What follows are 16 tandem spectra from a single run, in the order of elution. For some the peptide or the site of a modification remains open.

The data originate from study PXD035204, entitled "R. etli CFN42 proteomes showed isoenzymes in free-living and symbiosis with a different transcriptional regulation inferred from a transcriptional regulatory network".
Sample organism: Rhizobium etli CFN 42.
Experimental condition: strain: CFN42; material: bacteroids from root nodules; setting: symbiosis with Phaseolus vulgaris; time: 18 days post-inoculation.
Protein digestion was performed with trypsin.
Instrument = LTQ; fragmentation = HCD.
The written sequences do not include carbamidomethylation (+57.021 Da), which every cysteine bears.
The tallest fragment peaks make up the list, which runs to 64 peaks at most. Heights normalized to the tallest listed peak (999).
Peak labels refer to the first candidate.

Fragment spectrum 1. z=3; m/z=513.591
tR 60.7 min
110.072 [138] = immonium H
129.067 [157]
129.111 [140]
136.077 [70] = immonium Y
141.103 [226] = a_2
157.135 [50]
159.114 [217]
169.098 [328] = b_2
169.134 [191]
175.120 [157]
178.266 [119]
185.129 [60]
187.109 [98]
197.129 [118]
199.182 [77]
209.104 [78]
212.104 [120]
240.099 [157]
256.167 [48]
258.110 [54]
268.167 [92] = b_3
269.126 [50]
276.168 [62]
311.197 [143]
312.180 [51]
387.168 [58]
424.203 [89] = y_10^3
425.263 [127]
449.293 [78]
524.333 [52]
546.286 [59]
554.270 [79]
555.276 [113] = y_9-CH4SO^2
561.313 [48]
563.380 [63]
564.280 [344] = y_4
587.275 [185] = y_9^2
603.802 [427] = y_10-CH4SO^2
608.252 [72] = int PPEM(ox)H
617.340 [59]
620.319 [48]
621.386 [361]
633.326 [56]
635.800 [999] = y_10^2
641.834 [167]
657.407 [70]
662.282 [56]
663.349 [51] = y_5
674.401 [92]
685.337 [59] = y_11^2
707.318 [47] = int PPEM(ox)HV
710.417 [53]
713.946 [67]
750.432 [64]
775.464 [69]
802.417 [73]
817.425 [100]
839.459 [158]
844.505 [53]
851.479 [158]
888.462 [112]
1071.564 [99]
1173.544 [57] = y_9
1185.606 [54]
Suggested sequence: APVPPEM(ox)HVPERY via the M+1 peak
Reliability: medium, 80%
Alternatives: something else (very low, 20%)
Measured neutral mass: 1537.751 Da (M+1 peak)

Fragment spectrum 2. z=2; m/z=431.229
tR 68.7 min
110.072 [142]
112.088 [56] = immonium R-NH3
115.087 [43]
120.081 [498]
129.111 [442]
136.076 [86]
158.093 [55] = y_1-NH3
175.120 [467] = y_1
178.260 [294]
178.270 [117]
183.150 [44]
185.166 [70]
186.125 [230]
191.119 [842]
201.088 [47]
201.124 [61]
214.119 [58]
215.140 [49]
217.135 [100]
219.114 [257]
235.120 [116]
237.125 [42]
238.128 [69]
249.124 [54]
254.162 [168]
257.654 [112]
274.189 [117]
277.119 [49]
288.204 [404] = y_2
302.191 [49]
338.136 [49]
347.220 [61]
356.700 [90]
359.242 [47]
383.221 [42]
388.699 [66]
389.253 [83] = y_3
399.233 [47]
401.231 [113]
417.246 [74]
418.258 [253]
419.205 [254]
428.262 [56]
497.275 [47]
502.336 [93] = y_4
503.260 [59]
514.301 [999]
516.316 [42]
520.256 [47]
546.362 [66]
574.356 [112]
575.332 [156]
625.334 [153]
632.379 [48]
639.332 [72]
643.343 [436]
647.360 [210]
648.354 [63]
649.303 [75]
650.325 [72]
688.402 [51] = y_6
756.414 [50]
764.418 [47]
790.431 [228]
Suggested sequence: DGGEITLR via the M+1 peak
Reliability: medium, 80%
Alternatives: something else (very low, 20%)
Measured neutral mass: 860.443 Da (M+1 peak)

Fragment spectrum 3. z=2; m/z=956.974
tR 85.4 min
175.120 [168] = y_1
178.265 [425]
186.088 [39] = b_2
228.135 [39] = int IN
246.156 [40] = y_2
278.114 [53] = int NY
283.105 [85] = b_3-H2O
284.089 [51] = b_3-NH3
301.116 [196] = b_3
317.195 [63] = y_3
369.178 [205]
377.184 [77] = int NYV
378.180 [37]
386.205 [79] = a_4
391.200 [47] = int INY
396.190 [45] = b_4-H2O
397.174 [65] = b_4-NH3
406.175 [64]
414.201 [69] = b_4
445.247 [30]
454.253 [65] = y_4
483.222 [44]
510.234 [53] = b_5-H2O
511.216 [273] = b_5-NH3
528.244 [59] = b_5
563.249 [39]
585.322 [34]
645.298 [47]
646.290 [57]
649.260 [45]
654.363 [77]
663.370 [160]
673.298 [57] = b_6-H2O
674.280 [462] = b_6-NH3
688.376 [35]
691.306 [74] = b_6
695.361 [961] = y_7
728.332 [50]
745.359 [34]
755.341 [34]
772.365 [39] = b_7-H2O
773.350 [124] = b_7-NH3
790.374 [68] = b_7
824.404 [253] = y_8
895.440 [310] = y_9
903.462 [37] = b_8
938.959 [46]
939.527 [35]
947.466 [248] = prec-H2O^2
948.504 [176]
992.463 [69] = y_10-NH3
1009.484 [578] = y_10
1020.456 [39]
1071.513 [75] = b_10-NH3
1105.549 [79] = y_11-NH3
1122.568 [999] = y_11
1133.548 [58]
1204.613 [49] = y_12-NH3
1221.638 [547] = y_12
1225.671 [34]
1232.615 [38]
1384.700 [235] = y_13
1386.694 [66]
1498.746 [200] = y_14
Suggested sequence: QGDINYVLNAEPGSHAAR via the M+1 peak
Reliability: high, 99%
Alternatives: none found
PTMs: none | Formula: C81H126N26O28 | Cleavages seen: 14 of 17 | Protein match: Probable 4-hydroxyphenylpyruvate dioxygenase protein (RHE_CH01745, Q2K9E6) | Organism: Rhizobium etli | Measured neutral mass: 1911.933 Da (M+1 peak) | Order not shown by the fragments: Q1-G2, P12-S14

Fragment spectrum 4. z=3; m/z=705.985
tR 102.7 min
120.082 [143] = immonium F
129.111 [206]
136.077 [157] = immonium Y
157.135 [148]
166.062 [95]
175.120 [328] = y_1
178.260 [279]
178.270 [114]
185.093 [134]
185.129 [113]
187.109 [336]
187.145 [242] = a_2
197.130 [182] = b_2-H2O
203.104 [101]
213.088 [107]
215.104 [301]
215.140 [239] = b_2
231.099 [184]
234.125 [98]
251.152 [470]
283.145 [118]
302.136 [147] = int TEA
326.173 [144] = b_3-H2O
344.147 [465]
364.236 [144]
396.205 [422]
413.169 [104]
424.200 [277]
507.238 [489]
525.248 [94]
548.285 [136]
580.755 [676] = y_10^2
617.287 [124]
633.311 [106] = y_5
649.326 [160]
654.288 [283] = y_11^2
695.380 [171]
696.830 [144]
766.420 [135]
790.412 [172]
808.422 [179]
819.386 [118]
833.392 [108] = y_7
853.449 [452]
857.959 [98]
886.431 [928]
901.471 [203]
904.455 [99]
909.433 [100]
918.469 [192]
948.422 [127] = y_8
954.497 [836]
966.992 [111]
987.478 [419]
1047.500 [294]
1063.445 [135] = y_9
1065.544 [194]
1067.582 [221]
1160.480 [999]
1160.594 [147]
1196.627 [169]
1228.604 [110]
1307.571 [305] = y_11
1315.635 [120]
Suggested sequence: ITETEAYFPDDEASHSFR via the M+1 peak
Reliability: fairly high, 90%
Alternatives: none found
PTMs: none | Formula: C93H131N23O34 | Cleavages seen: 8 of 17 | Protein match: Putative 3-methyladenine DNA glycosylase (RHE_CH03355, Q2K4W8) | Organism: Rhizobium etli | Measured neutral mass: 2114.933 Da (M+1 peak) | Order not shown by the fragments: I1-T2, E3-Y7, E12-A13, S14-F17

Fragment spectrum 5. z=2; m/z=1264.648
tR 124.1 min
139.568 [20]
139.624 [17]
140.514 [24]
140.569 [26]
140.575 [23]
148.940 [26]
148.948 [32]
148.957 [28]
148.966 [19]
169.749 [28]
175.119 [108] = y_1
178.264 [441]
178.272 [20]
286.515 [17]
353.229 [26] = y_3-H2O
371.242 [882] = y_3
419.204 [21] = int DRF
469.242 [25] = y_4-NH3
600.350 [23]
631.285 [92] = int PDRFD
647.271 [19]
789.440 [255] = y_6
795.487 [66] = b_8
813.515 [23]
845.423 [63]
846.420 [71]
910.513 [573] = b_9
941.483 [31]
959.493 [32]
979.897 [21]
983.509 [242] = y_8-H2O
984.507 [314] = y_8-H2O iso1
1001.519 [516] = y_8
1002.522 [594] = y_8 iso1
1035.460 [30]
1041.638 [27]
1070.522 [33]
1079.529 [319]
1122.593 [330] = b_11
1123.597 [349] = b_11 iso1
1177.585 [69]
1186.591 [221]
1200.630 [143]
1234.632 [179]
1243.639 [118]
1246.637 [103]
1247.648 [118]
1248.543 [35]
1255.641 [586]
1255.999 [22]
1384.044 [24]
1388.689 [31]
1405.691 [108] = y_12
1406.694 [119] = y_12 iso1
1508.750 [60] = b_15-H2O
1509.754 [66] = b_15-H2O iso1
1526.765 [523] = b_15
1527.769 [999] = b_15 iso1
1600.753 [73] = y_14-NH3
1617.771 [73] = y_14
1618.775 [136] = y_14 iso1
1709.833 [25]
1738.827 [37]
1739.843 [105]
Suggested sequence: VLIAAGNRDPDAFADPDRFDPVR via the M+1 peak
Reliability: fairly high, 90%
Alternatives: none found
PTMs: none | Formula: C111H171N33O35 | Cleavages seen: 7 of 22 | Protein match: Cytochrome P450 monooxygenase protein (RHE_PD00251, Q8KLD8) | Organism: Rhizobium etli | Measured neutral mass: 2527.281 Da (M+1 peak) | Order not shown by the fragments: V1-R8, P10-D11, A12-D15, P16-D17, R18-D20, P21-V22

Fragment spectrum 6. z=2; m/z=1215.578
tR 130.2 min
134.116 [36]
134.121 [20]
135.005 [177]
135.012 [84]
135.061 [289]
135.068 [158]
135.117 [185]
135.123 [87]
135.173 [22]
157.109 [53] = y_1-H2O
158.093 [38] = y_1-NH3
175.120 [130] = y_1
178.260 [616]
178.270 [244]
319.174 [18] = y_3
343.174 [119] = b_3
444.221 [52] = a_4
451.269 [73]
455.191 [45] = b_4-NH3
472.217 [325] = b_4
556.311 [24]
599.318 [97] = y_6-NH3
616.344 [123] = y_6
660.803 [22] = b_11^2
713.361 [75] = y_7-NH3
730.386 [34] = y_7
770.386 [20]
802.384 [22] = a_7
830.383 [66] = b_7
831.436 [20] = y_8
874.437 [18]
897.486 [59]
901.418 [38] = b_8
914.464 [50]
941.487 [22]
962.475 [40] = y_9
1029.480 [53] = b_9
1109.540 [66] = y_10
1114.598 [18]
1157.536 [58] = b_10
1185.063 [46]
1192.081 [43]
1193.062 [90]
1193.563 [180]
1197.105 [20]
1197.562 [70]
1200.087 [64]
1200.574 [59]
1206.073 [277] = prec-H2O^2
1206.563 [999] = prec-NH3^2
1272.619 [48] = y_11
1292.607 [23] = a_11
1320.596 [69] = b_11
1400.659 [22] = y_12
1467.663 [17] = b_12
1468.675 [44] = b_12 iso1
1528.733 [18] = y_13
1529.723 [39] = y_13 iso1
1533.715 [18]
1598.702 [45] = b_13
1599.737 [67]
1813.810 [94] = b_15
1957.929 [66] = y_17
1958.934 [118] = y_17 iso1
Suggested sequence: RGEEPFNAQQYFMTNPSLSGR via the M+1 peak
Reliability: high, 99%
Alternatives: none found
PTMs: none | Formula: C105H157N31O34S | Cleavages seen: 13 of 20 | Protein match: Polyphosphate kinase (ppk, Q2KA42) | Organism: Rhizobium etli | Measured neutral mass: 2429.141 Da (M+1 peak) | Order not shown by the fragments: R1-E3, P5-N7, P16-L18, S19-G20

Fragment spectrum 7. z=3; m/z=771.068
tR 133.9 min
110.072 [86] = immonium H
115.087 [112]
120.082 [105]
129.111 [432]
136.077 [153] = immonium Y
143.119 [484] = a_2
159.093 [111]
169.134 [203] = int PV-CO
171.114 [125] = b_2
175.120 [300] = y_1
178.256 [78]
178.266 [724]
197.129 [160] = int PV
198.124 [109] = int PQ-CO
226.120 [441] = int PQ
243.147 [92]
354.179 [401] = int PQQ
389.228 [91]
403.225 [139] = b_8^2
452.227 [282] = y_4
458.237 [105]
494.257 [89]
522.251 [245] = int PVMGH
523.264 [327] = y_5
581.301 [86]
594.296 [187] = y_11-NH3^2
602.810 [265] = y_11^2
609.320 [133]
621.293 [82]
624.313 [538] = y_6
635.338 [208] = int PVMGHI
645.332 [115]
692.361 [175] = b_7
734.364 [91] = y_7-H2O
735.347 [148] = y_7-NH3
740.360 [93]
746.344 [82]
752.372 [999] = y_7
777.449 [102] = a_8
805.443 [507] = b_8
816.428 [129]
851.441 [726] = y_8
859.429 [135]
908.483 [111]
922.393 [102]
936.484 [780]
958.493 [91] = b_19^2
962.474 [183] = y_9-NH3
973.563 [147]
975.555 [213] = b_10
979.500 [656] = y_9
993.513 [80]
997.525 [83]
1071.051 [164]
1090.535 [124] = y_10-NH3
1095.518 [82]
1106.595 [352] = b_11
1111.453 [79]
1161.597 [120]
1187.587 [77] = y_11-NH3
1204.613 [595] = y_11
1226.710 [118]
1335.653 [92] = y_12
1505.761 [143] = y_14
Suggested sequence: GIPVMGHIGLMPQQVQTAGGYR via the M+1 peak
Reliability: high, 98%
Alternatives: none found
PTMs: none | Formula: C101H164N30O28S2 | Cleavages seen: 13 of 21 | Protein match: 3-methyl-2-oxobutanoate hydroxymethyltransferase (panB, Q2JZU0) | Organism: Rhizobium etli | Measured neutral mass: 2310.182 Da (M+1 peak) | Order not shown by the fragments: G1-I2, P3-H7, G9-L10, P12-Q13, G20-Y21

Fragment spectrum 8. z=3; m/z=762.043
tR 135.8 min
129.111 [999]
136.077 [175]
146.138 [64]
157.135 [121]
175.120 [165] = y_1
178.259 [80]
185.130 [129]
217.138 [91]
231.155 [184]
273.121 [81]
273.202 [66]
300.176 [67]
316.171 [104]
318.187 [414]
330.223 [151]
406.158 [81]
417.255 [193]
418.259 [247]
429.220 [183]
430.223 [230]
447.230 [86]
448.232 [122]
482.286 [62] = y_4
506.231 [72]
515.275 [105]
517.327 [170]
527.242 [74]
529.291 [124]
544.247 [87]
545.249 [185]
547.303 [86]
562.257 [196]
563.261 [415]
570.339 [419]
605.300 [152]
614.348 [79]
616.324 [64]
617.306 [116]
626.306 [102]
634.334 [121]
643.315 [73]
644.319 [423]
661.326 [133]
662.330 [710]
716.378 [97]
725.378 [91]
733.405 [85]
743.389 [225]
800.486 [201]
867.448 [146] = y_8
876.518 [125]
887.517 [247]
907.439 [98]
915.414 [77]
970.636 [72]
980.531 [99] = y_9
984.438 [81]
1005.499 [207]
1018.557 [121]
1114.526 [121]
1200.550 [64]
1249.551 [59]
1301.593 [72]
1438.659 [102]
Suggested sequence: LQM(ox)GGSDQWGNIINGVDLGHR via the M+1 peak
Reliability: medium, 65%
Alternatives: LQMGGSDQW(ox)GNIINGVDLGHR via the M+1 peak (very low, 5%); something else (very low, 30%)
The fragments leave the site open.
Measured neutral mass: 2283.107 Da (M+1 peak)

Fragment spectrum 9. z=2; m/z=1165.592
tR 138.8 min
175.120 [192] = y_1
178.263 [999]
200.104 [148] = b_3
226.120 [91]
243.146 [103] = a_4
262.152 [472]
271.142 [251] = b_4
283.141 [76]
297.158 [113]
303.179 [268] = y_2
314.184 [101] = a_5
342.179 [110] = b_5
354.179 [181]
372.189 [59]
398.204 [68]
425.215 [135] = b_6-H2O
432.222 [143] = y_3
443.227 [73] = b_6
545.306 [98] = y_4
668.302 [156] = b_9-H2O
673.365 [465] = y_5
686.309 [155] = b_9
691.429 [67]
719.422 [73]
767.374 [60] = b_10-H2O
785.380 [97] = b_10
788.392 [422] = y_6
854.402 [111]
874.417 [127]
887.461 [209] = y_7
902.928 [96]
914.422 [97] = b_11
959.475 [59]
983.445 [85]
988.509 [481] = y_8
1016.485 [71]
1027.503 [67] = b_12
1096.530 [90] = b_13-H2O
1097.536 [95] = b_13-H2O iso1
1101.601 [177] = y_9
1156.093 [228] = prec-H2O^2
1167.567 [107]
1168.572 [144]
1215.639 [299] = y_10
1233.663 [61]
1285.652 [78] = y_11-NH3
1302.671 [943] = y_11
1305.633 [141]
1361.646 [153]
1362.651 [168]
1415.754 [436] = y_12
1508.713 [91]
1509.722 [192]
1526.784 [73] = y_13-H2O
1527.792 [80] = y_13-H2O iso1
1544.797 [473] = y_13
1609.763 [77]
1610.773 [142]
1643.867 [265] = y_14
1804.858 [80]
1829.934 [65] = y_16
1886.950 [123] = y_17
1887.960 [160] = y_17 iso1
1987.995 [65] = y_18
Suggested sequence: AAGAATGGEVEISNLTVDQLEQR via the M+1 peak
Reliability: high, 99%
Alternatives: none found
PTMs: none | Formula: C96H161N29O38 | Cleavages seen: 19 of 22 | Protein match: Hypothetical conserved protein (RHE_PE00362, Q2K101) | Organism: Rhizobium etli | Measured neutral mass: 2329.169 Da (M+1 peak) | Order not shown by the fragments: A1-G3, G8-E9

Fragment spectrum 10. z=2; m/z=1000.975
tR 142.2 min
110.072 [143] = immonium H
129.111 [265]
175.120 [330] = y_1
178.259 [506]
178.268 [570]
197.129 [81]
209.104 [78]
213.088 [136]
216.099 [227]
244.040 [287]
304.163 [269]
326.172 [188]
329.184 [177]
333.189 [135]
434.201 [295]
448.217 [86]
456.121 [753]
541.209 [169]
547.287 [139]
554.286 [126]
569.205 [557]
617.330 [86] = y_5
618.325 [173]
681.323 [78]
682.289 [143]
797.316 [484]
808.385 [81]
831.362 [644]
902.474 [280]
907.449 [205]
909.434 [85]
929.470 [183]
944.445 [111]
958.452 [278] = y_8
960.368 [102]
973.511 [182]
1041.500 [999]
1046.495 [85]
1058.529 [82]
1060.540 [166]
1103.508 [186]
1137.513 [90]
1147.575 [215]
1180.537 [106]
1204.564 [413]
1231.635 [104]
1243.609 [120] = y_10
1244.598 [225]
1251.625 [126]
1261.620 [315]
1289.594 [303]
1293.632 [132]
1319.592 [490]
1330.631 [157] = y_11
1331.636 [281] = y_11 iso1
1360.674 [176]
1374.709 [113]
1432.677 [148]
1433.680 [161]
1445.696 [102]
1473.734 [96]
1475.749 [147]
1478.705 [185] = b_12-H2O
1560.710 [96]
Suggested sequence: AWQHFSWVPEDLEEAR via the M+1 peak
Reliability: low, 55%
Alternatives: something else (low, 45%)
Measured neutral mass: 1999.935 Da (M+1 peak)

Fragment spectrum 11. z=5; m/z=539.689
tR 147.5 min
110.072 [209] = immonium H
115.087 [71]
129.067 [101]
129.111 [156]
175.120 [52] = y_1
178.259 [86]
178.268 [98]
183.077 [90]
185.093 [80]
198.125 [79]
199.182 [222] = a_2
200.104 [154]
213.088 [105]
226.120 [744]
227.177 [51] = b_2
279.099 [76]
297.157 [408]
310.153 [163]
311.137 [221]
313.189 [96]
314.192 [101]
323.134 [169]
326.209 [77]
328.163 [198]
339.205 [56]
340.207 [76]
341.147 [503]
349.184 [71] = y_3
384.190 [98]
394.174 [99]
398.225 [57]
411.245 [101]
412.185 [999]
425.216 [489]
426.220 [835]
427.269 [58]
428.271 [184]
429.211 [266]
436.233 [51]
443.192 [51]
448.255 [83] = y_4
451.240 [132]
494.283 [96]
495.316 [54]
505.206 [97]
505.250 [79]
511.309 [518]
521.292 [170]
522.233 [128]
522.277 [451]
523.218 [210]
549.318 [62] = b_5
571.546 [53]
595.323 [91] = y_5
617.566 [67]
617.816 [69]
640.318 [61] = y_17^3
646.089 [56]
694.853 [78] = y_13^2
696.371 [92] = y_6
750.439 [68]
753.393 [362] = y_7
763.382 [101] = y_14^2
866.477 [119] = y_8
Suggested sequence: LLGQHIIYMVHNDVGHLGTFVSSR via the M+1 peak
Reliability: high, 99%
Alternatives: none found
PTMs: none | Formula: C121H189N35O33S | Cleavages seen: 12 of 23 | Protein match: Hypothetical conserved protein (RHE_PD00079, Q8KL08) | Organism: Rhizobium etli | Measured neutral mass: 2693.409 Da (M+1 peak) | Order not shown by the fragments: G3-H5, Y8-V10, N12-H16

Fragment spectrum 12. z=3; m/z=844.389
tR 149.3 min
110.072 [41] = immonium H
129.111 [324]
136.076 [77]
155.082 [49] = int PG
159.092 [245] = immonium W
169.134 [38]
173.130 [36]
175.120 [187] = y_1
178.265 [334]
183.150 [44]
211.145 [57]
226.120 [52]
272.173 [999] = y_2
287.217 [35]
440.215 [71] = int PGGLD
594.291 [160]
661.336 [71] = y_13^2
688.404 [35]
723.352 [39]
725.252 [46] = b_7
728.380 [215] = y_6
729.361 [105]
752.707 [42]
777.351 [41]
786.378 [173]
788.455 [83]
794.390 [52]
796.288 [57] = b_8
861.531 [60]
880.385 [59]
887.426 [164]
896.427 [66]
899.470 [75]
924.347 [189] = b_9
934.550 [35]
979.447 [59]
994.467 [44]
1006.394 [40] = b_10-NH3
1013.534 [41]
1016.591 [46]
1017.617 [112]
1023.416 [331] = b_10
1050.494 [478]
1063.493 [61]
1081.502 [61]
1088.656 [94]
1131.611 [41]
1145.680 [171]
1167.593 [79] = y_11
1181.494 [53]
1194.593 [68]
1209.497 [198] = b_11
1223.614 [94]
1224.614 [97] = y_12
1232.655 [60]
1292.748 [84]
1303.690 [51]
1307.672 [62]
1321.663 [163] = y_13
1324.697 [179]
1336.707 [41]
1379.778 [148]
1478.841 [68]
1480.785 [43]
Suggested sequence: GDDNAHDAQVWPGPGGLDPMLDPR via the M+1 peak
Reliability: fairly high, 90%
Alternatives: none found
PTMs: none | Formula: C108H160N32O37S | Cleavages seen: 10 of 23 | Protein match: Probable oligopeptide ABC transporter, substrate-binding protein (RHE_PF00234, Q2JZ62) | Organism: Rhizobium etli | Measured neutral mass: 2530.145 Da (M+1 peak) | Order not shown by the fragments: G1-D7, P14-D18, P19-D22

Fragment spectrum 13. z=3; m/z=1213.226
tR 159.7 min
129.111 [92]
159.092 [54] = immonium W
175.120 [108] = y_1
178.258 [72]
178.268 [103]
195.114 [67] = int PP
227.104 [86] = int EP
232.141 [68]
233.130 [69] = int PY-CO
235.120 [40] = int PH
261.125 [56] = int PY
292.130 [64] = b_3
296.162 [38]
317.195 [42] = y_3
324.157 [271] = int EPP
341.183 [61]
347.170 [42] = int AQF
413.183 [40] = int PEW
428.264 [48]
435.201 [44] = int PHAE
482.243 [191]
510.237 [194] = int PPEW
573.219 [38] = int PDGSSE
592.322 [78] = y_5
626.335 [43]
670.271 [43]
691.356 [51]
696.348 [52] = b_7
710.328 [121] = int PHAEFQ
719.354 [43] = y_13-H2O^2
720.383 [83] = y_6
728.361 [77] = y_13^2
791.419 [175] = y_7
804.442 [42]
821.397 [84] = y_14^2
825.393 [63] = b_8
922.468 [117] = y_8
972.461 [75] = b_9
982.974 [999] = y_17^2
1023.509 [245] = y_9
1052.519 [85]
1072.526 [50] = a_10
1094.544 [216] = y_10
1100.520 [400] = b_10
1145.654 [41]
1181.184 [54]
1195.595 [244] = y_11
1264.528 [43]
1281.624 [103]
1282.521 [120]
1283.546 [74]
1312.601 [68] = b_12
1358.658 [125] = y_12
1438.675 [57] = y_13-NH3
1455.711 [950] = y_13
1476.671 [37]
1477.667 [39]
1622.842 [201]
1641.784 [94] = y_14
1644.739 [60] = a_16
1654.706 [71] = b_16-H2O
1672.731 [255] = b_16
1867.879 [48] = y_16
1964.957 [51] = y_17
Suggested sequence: AYGVPHAEFQPDGSSEPPEWPYTATMAQFQAAR via the M+1 peak
Reliability: high, 99%
Alternatives: none found
PTMs: none | Formula: C164H230N42O51S | Cleavages seen: 20 of 32 | Protein match: thioredoxin-dependent peroxiredoxin (RHE_CH01008, Q2KBG7) | Organism: Rhizobium etli | Measured neutral mass: 3636.656 Da (M+1 peak) | Order not shown by the fragments: A1-G3, V4-A7, P11-D12, G13-E16, P18-E19, F29-Q30

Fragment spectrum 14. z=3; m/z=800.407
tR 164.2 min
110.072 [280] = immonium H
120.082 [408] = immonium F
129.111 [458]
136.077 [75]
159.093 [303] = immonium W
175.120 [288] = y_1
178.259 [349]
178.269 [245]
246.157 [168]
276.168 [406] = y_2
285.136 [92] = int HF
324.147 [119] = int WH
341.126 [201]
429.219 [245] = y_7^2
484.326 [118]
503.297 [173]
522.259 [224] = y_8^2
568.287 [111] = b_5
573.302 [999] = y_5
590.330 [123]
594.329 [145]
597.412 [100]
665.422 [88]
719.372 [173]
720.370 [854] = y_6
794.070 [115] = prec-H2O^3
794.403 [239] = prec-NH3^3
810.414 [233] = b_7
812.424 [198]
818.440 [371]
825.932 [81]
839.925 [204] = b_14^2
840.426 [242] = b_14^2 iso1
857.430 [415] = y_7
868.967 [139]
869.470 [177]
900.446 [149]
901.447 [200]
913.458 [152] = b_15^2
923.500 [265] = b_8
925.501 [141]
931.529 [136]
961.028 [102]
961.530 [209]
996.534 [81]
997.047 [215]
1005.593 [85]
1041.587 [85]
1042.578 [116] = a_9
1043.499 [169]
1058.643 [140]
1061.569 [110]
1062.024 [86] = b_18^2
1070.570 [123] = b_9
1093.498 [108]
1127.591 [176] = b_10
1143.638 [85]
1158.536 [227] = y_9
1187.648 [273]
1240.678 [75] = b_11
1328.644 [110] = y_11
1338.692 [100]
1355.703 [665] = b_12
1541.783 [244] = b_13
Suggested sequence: QARPDLELFGLDWHFPAETR via the M+1 peak
Reliability: high, 99%
Alternatives: none found
PTMs: none | Formula: C110H160N30O31 | Cleavages seen: 12 of 19 | Protein match: Methyltransferase protein (RHE_CH00772, Q2KC50) | Organism: Rhizobium etli | Measured neutral mass: 2398.199 Da (M+1 peak) | Order not shown by the fragments: Q1-D5, L6-E7, P16-E18

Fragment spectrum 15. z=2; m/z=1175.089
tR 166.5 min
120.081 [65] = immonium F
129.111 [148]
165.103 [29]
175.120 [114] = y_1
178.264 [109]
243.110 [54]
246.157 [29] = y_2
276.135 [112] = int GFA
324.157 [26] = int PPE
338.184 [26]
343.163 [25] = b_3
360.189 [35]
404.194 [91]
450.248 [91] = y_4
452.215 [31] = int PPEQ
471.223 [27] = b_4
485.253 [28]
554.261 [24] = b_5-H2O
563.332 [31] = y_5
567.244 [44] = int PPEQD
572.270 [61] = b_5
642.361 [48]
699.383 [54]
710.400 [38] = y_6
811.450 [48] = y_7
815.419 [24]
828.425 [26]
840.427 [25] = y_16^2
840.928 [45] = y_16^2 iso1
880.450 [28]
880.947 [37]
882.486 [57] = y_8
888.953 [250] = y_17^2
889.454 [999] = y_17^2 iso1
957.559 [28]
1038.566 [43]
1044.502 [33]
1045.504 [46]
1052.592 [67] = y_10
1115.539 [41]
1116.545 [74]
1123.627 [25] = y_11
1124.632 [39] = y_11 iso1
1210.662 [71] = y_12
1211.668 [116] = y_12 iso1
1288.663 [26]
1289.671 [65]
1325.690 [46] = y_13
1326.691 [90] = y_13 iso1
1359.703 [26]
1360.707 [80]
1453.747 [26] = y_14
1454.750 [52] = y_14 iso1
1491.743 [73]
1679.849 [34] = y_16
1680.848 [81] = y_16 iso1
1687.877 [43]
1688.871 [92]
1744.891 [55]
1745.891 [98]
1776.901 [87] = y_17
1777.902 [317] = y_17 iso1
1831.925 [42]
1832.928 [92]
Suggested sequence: LDNQTPPEQDSAGLATFIGFAR via the M+1 peak
Reliability: high, 99%
Alternatives: none found
PTMs: none | Formula: C103H158N28O35 | Cleavages seen: 16 of 21 | Protein match: Chaperone protein HtpG (htpG, Q2JZH2) | Organism: Rhizobium etli | Measured neutral mass: 2348.163 Da (M+1 peak) | Order not shown by the fragments: L1-N3, P7-E8, G13-L14, G19-F20

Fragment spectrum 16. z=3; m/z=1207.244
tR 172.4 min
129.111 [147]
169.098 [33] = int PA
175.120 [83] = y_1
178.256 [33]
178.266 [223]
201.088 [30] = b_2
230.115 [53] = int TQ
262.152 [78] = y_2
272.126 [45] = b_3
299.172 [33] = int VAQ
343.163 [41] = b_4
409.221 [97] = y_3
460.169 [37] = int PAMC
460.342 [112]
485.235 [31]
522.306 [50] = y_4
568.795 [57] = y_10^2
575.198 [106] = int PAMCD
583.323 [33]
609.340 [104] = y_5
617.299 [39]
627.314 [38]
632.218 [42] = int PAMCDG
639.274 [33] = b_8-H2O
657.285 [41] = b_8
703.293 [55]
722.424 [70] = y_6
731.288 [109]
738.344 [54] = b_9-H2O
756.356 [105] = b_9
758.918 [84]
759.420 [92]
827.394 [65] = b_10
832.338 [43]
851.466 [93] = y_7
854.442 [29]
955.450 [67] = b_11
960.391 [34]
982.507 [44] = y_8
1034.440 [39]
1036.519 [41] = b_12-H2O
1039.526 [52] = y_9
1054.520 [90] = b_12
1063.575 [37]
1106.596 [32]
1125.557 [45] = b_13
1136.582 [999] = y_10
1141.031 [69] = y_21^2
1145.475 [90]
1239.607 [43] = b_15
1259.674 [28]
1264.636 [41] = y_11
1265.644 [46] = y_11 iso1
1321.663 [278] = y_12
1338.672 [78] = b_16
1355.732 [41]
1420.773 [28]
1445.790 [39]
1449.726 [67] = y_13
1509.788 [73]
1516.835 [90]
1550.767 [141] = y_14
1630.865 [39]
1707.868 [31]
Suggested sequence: EAAAEAGGVAQVAGGVPAMCDGVTQGQPGMELSLFSR via the M+1 peak
Reliability: high, 99%
Alternatives: none found
PTMs: only the fixed ones | Formula: C151H244N44O53S3 | Cleavages seen: 25 of 36 | Protein match: Phosphogluconate dehydratase (edd, Q2KCB8) | Organism: Rhizobium etli | Measured neutral mass: 3618.710 Da (M+1 peak) | Order not shown by the fragments: E1-A2, E5-G8, P17-V23